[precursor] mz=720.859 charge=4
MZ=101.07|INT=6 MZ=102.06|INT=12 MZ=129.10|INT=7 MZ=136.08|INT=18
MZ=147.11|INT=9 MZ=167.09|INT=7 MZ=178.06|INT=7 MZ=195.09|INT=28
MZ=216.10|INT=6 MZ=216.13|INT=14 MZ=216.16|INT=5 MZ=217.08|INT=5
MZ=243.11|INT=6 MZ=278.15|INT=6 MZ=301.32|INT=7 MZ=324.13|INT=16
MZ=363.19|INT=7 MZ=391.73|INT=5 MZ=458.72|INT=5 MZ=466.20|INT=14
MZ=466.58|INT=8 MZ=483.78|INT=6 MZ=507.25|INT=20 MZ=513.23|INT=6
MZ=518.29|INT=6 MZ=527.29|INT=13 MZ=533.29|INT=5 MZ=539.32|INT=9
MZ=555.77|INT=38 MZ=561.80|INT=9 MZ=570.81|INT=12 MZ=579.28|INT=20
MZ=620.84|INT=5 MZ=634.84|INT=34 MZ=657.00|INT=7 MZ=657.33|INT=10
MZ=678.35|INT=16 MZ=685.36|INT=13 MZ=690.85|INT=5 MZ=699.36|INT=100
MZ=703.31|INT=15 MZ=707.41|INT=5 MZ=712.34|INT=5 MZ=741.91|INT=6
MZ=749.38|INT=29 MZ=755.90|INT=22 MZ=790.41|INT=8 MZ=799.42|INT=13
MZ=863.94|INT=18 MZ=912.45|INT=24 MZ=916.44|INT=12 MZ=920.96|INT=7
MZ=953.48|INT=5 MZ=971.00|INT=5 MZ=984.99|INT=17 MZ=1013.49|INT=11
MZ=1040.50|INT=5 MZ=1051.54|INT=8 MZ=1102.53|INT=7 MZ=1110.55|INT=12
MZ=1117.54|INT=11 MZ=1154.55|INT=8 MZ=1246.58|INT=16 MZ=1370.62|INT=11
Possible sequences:
  RRPVSVSPSSSQEISENQYAVICSEK [0.99]
Formula: C120H198N36O44S
Calculated mass: 2879.4083 Da
Intensity explained: 63%
Backbone bonds with an ion: 17 of 25
Species: Mus musculus
Peaks accounted for: 147.11 [y1]; 363.19 [y3]; 466.20 [y4]; 579.28 [y5]; 678.35 [y6]; 749.38 [y7]; 912.45 [y8]; 1040.50 [y9]; 1154.55 [y10]; 1370.62 [y12]; 391.73 [b7²⁺]; 483.78 [b9²⁺]; 527.29 [b10²⁺]; 570.81 [b11²⁺]; 634.84 [b12²⁺]; 699.36 [b13²⁺]; 466.58 [b13³⁺]; 755.90 [b14²⁺]; 799.42 [b15²⁺]; 533.29 [b15³⁺]; 863.94 [b16²⁺]; 920.96 [b17²⁺]; 984.99 [b18²⁺]; 657.00 [b18³⁺]; 129.10 [y1-H2O]; 518.29 [b10-H2O²⁺]; 561.80 [b11-H2O²⁺]; 690.85 [b13-NH3²⁺]; 790.41 [b15-H2O²⁺]; 216.10 [internal SQ]; 217.08 [internal SE]; 243.11 [internal NQ]; 101.07 [imm(Q)]; 102.06 [imm(E)]; 136.08 [imm(Y)]; 657.33 [b18³⁺ M+1]
Likely interfering peptide: VPSALAPASQEPPPAASAEADGK, 3+, precursor 721.03. Ions: 539.32 [b6]; 707.41 [b8]; 916.44 [y10]; 1013.49 [y11]; 1051.54 [b11]; 1110.55 [y12]

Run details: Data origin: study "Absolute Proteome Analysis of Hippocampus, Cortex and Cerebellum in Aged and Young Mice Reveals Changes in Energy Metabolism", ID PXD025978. The sample comes from Mus musculus. Conditions of this sample: strain: C57BL/10J; extract: SDS lysate, MED FASP LysC and trypsin digest. The digest was prepared with trypsin. Mass spectrometer Q Exactive HF, fragmentation HCD.